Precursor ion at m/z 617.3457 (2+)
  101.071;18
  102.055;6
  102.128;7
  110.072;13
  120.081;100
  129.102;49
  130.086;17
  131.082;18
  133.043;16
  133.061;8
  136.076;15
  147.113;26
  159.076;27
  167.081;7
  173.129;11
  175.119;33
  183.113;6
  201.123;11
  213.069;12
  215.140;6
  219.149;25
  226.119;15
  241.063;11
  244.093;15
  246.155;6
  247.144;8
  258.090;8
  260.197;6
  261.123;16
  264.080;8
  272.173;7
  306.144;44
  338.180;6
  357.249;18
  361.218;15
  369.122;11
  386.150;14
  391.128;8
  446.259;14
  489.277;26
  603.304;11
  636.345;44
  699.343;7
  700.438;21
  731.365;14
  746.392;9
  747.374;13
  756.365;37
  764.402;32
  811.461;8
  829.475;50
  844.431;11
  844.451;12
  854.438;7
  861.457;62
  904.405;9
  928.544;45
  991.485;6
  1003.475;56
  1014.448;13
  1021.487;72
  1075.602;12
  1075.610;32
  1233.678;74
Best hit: SAFVETNKPIK
Reliability: very strong, 99%
Modifications: none | Precursor error: +0.3 ppm | Matched intensity: 40% | Backbone bonds with an ion: 7 of 10 | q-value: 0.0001 | Taxon: Danio rerio | Neutral mass: 1232.677 Da
Fragment ions:
imm E: 102.06
imm F: 120.08
y1-H2O: 129.10
y1-NH3: 130.09
a2: 131.08
y1: 147.11
b2: 159.08
y2: 260.20
b3: 306.14
y3: 357.25
y6: 700.44
y7-H2O: 811.46
y7: 829.48
y8: 928.54
y9: 1075.61
precursor: 1233.68

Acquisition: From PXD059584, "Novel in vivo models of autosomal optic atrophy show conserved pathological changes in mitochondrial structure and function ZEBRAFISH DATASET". Taxon: Danio rerio. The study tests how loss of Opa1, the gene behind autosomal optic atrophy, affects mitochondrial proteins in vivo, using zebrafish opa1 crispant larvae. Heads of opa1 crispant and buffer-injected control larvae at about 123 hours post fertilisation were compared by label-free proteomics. Conditions of this sample: material: larval heads. Digestion: trypsin. Data were collected on Q Exactive. These are deconvoluted peaks, so an ion of higher charge, the precursor included, can appear at its 1+ m/z.